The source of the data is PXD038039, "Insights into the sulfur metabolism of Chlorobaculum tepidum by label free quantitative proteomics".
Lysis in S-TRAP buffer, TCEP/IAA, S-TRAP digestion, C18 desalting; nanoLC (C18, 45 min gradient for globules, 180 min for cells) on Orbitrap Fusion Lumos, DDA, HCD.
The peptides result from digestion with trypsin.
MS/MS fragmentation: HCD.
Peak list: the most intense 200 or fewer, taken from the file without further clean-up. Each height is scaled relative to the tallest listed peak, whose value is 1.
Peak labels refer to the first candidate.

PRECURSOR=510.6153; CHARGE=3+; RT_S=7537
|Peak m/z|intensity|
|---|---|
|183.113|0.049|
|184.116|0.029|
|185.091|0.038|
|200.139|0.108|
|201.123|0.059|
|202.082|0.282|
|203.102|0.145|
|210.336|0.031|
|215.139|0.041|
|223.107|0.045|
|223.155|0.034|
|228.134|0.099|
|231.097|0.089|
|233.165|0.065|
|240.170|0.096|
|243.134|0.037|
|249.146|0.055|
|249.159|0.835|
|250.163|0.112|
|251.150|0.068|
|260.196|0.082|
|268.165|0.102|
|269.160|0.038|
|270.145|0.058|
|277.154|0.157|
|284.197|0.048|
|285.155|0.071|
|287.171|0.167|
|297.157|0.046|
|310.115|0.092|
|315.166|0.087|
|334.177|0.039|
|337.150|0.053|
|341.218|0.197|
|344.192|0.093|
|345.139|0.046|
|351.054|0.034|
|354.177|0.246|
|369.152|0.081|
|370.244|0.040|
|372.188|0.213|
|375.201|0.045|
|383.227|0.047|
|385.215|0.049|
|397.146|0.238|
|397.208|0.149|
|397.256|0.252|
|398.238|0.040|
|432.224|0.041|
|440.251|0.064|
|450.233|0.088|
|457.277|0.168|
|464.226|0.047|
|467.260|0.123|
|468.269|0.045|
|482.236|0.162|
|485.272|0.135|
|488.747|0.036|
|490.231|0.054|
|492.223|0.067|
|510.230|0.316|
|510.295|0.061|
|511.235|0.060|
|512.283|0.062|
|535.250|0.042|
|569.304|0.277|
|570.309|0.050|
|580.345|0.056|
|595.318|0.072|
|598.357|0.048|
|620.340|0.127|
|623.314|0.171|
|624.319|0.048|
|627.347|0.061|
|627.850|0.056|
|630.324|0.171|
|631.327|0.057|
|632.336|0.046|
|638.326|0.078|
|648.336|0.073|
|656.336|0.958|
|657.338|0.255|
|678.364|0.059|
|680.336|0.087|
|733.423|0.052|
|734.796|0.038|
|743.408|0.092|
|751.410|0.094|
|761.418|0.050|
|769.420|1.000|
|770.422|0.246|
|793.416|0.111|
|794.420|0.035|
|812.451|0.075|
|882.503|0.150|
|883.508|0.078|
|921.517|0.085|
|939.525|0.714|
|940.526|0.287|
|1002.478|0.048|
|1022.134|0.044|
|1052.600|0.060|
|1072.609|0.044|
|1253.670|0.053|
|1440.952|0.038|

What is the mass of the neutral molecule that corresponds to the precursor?
1528.824 Da; that is (m/z − 1.00728) times 3.

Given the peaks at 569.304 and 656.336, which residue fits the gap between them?
The distance between the peaks is 87.032, which fits the residue mass of serine (S), 87.032.

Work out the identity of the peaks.
260.196 is y2, 397.256 is y3, 512.283 is y4, 569.304 is y5, 285.155 is y5 2+, 656.336 is y6, 769.420 is y7, 385.215 is y7 2+, 882.503 is y8, 939.525 is y9, 1052.600 is y10, 627.347 is y13 2+, 277.154 is b2, 648.336 is b7, 761.418 is b8, 638.326 is y6-H2O, 751.410 is y7-H2O, 921.517 is y9-H2O, 630.324 is b7-H2O, 743.408 is b8-H2O, 249.159 is a2, 620.340 is a7, 733.423 is a8, 183.113 is internal-LS-H2O, 201.123 is internal-LS, 202.082 is internal-SGG, 223.155 is internal-HI-CO, 228.134 is internal-GGL, 251.150 is internal-HI, 284.197 is internal-LGI, 310.115 is internal-GDH, 315.166 is internal-SGGL, 341.218 is internal-GLGI, 397.146 is internal-SGDH, 250.163 is a2 13C, 570.309 is y5 13C, 627.850 is y13 2+ 13C, 631.327 is b7-H2O 13C, 632.336 is b7-H2O 13C2, 657.338 is y6 13C, 770.422 is y7 13C, 883.508 is y8 13C, 940.526 is y9 13C

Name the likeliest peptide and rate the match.
LYSGGLGILSGDHIK
Estimated confidence: 0.99
Not ruled out: nothing close

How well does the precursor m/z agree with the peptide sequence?
The theoretical m/z is 510.6156, which gives an error of -0.6 ppm.

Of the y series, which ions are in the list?
y2, y3, y4, y5, y6, y7, y8, y9, y10 and y13.

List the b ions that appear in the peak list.
b2, b7 and b8.

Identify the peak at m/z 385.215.
m/z 385.215 corresponds to y7 2+, i.e. the last 7 residues (LSGDHIK), charge 2+.